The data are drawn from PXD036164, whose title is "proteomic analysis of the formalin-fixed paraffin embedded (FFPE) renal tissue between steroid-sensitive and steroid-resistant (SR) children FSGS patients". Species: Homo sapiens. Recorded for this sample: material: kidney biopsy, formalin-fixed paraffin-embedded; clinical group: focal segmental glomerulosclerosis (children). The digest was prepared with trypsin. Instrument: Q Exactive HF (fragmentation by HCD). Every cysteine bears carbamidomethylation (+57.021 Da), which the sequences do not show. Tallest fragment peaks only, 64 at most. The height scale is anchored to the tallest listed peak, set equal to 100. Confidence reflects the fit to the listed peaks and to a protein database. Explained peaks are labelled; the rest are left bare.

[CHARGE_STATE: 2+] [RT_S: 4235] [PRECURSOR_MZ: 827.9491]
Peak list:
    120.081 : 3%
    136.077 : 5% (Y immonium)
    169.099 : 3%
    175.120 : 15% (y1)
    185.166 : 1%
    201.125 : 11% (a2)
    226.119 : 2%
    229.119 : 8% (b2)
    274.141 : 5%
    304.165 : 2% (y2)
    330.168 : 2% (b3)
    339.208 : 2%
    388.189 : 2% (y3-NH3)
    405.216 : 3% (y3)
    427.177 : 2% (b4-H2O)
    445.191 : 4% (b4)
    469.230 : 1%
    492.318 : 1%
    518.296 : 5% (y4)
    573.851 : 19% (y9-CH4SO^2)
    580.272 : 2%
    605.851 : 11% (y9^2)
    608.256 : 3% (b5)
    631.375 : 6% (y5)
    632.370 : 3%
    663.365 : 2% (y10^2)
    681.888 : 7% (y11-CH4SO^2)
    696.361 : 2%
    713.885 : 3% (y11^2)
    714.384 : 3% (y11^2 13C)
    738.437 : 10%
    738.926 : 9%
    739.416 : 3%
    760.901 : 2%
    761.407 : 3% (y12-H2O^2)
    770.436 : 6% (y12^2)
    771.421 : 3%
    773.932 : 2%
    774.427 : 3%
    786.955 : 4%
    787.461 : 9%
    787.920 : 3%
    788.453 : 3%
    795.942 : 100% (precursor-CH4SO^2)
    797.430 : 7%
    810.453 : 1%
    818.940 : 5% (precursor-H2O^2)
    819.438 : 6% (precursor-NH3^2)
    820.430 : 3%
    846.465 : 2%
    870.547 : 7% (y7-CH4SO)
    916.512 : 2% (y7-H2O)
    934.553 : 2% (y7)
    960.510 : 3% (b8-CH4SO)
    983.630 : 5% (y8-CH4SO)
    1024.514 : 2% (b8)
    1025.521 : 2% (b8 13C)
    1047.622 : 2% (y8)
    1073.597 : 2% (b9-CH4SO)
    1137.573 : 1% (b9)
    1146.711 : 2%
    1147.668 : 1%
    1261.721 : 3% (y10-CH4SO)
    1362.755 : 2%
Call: DLTDYLM[+15.9949]K[+28.0313]ILTER
Probability correct: 90%
Alternatives: none found
Molecular formula: C73H123N17O24S
Monoisotopic mass: 1653.8648 Da
Precursor error: +11.4 ppm
Matched intensity: 73%
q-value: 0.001
Measured neutral mass: 1653.884 Da
Order not shown by the fragments: M7-K8